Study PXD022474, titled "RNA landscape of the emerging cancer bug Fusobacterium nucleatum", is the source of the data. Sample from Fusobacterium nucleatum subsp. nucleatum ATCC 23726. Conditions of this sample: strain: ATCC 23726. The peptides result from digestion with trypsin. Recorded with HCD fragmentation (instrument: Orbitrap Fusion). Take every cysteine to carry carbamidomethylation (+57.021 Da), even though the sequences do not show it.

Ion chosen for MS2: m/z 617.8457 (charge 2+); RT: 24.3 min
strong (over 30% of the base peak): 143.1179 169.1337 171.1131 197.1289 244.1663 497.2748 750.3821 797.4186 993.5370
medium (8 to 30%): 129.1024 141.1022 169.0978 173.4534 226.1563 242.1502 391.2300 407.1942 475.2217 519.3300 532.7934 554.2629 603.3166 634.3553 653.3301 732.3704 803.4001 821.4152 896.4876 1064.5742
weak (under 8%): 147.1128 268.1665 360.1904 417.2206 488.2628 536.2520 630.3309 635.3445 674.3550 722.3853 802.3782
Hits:
1. AVAPVYDKFPK	very high, 99%
Modified residues: none
Calculated monoisotopic mass: 1233.6758 Da
Precursor error: +0.9 ppm
Intensity explained: 88%
Backbone bonds with an ion: 9 of 10
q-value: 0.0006
Organism: Fusobacterium nucleatum
Precursor neutral mass: 1233.677 Da
Matched peaks: y1-18 (129.1024), int. AP-28 (141.1022), a2 (143.1179), y1 (147.1128), int. AP (169.0978), int. PV-28 (169.1337), b2 (171.1131), int. PV (197.1289), y2-18 (226.1563), b3 (242.1502), y2 (244.1663), int. VAP (268.1665), int. PVY (360.1904), y3 (391.2300), int. YDK (407.1942), int. PVYD (475.2217), y8-18^2+ (488.2628), y8^2+ (497.2748), y4 (519.3300), y9^2+ (532.7934), int. YDKF (554.2629), int. PVYDK (603.3166), y5 (634.3553), int. PVYDKF (750.3821), y6 (797.4186), y7 (896.4876), y8 (993.5370), y9 (1064.5742)